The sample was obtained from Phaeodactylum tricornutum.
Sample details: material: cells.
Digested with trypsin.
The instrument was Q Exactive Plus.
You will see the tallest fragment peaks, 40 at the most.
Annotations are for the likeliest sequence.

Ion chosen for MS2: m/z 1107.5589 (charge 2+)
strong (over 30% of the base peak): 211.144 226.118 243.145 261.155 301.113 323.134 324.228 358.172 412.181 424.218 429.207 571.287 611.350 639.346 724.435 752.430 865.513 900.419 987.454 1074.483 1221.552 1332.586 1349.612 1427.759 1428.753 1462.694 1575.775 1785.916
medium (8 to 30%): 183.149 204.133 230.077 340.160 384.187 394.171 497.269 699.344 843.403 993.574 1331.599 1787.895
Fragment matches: y2 (204.133), y3 (261.155), y4 (424.218), y5 (571.287), y6 (699.344), y8 (843.403), y9 (900.419), y10 (987.454), y11 (1074.483), y12 (1221.552), y13 (1349.612), y14 (1462.694), y15 (1575.775), y17 (1785.916), b2 (243.145), b3 (358.172), b4 (429.207), b6 (639.346), b7 (752.430), b8 (865.513), b9 (993.574), b14 (1428.753), y13-H2O (1331.599), y13-NH3 (1332.586), b2-NH3 (226.118), b3-H2O (340.160), b4-NH3 (412.181), a6 (611.350), a7 (724.435), PI-CO internal (183.149), PI internal (211.144), ND internal (230.077), NDA internal (301.113), PII internal (324.228)
Possible sequences:
* KNDAPIIIQFSSGGSQFYGGK | secure
Chemical formula: C100H152N26O31
Monoisotopic mass: 2213.1117 Da
Precursor mass error: -3.8 ppm
Intensity explained: 92%
Bond coverage: 17 of 20